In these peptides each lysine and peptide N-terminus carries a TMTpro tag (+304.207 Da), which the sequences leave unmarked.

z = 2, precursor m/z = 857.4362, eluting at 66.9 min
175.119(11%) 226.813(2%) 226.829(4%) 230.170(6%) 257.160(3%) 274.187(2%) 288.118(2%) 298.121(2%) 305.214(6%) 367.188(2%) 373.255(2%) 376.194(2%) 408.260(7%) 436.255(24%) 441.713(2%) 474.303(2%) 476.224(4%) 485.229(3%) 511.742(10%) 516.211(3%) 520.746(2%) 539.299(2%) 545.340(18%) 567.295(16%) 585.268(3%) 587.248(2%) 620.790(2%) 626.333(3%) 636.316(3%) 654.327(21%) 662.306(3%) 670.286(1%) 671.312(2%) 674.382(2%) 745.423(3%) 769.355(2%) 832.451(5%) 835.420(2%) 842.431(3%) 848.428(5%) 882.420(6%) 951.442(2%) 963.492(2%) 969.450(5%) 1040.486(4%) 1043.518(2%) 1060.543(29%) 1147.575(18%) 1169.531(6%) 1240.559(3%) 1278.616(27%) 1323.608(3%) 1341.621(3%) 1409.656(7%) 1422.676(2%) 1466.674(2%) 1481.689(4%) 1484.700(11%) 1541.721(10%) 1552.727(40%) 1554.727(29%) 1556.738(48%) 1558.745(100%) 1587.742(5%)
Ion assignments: y1 = 175.119, y2 = 274.187, y3 = 373.255, y4 = 474.303, y5 = 545.340, y6 = 674.382, y7 = 745.423, y8 = 832.451, y9 = 963.492, y10 = 1060.543, y11 = 1147.575, y12 = 1278.616, b1 = 436.255, b2 = 567.295, b3 = 654.327, b5 = 882.420, b6 = 969.450, b7 = 1040.486, b8 = 1169.531, b9 = 1240.559, b10 = 1341.621, y2-NH3 = 257.160, y10-NH3 = 1043.518, b3-H2O = 636.316, b6-H2O = 951.442, b10-H2O = 1323.608, b11-H2O = 1422.676, a1 = 408.260, a2 = 539.299, a3 = 626.333, precursor-H2O^2 = 848.428, internal SAE = 288.118, internal PMSAE = 516.211, internal PMSAEA = 587.248, whole tag = 305.214
Possible identities: {"MMSPMSAEATVVR": "99%"}
Mods: only the fixed ones
Theoretical neutral mass: 1712.8584 Da
Error: -0.3 ppm
Explained intensity: 45%
Cleavages seen: 12 of 12
From protein: Lon protease (lon, Q6MH16)
Position in protein: 278-290
Residues the ladder does not order: none

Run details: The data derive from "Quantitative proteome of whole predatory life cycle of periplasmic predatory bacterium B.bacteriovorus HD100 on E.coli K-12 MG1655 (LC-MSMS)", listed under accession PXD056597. This sample is of Bdellovibrio bacteriovorus HD100 origin. The sample: strain: HD100 and K-12 MG1655; material: cell pellet; genotype: wild type; medium: Ca/HEPES buffer. The digesting enzyme was trypsin. For these measurements the instrument was Orbitrap Fusion Lumos.